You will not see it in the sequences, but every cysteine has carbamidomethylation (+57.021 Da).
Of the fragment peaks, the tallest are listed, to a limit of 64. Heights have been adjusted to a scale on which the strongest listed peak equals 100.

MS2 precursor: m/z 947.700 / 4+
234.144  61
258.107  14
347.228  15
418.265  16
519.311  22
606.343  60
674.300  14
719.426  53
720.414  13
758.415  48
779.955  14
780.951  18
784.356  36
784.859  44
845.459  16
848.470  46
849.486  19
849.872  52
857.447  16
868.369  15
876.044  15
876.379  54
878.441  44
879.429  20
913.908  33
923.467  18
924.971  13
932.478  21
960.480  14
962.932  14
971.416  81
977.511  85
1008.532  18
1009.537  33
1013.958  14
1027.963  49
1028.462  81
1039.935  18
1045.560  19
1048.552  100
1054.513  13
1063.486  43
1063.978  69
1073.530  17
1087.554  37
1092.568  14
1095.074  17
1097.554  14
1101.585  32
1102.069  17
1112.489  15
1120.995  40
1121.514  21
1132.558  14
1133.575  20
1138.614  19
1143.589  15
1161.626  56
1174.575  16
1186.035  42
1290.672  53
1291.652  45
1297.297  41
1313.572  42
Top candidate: AAHDNMDIDKVDELMQDIADQQELAEEISTAISK with an M+1 precursor (90%)
Mods: none | Molecular formula: C157H256N42O62S2 | Theoretical neutral mass: 3785.7612 Da | Share of listed intensity explained: 59% | Protein match: Charged multivesicular body protein 4b (CHMP4B, Q9H444) | Protein positions: 118-151 | Protein's organism: Homo sapiens | Measured neutral mass: 3786.771 Da (M+1 peak) | Residues the ladder does not order: A1-I8, D9-L14, S33-K34
Peak identities:
234.144  61 "y2"
258.107  14 "int(QE)"
347.228  15 "y3"
418.265  16 "y4"
519.311  22 "y5"
606.343  60 "y6"
674.300  14 "?"
719.426  53 "y7"
720.414  13 "?"
758.415  48 "?"
779.955  14 "?"
780.951  18 "?"
784.356  36 "b14++"
784.859  44 "b14++ isotope"
845.459  16 "?"
848.470  46 "y8"
849.486  19 "?"
849.872  52 "b15++"
857.447  16 "?"
868.369  15 "b8"
876.044  15 "b23+++"
876.379  54 "b23+++ isotope"
878.441  44 "?"
879.429  20 "?"
913.908  33 "b16++"
923.467  18 "y17++"
924.971  13 "?"
932.478  21 "?"
960.480  14 "y9-NH3"
962.932  14 "?"
971.416  81 "b17++"
977.511  85 "y9"
1008.532  18 "?"
1009.537  33 "?"
1013.958  14 "?"
1027.963  49 "b18++"
1028.462  81 "b18++ isotope"
1039.935  18 "?"
1045.560  19 "?"
1048.552  100 "y10"
1054.513  13 "?"
1063.486  43 "b19++"
1063.978  69 "?"
1073.530  17 "?"
1087.554  37 "?"
1092.568  14 "?"
1095.074  17 "?"
1097.554  14 "?"
1101.585  32 "?"
1102.069  17 "?"
1112.489  15 "b20-NH3++"
1120.995  40 "b20++"
1121.514  21 "?"
1132.558  14 "?"
1133.575  20 "?"
1138.614  19 "?"
1143.589  15 "?"
1161.626  56 "y11"
1174.575  16 "?"
1186.035  42 "?"
1290.672  53 "y12"
1291.652  45 "?"
1297.297  41 "?"
1313.572  42 "b23++"

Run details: This sample is of Homo sapiens origin. Conditions of this sample: strain: HEK293T; material: virus-like particles; genotype: GAG-A20 (TNFAIP3) bait. Proteins were proteolysed with trypsin. Ions fragmented via HCD.